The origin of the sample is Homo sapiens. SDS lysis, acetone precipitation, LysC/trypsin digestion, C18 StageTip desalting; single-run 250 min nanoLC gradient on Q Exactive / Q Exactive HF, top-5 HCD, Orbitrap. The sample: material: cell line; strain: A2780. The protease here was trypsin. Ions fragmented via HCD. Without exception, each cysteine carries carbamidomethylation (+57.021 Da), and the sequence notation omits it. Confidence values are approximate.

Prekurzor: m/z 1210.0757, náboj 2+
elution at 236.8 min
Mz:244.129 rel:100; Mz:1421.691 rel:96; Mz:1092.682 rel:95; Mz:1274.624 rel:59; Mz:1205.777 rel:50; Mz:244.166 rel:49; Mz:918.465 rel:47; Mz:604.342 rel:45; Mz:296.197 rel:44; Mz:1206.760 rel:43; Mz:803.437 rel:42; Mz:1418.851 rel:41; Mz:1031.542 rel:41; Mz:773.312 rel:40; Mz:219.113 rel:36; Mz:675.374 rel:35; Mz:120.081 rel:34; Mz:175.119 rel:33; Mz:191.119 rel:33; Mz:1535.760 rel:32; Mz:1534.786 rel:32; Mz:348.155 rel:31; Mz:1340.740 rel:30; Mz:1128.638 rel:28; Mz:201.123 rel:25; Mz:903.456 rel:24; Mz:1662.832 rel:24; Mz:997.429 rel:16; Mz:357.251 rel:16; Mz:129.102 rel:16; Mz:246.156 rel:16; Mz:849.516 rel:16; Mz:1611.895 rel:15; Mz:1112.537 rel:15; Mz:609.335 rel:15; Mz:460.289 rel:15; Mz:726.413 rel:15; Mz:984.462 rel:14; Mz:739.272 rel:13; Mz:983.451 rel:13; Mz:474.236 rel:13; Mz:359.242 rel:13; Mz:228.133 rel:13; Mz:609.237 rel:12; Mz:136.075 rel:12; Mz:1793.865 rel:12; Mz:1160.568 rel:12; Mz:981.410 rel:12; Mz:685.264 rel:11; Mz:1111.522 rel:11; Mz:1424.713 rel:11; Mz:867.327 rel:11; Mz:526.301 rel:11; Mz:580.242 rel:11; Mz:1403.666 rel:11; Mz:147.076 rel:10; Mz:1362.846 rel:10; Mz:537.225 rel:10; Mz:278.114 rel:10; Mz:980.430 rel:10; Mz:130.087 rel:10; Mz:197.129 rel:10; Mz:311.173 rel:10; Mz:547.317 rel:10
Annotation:
ion	m/z
imm. F	120.081
imm. Y	136.075
y1	175.119
a2	191.119
b2	219.113
y2	246.156
int. YN	278.114
b3	348.155
y3	359.242
y4	460.289
y5	547.317
y6	604.342
y7	675.374
b6-17	739.272
y8	803.437
b7-17	867.327
y9	918.465
b8-17	980.430
b8	997.429
y10	1031.542
y11	1160.568
y12	1274.624
y13-18	1403.666
y13	1421.691
y14	1534.786
y15	1662.832
y16	1793.865
Best hit: AFEYNMQIFNELDQAGSTLAR at M+1 (prob. 90%)
Calculated mass: 2417.1322 Da; Explained intensity: 45%; Bond coverage: 18 of 20; Precursor neutral mass: 2418.137 Da (M+1 peak); Order not fixed by the main ion series: A1-F2, Y4-N5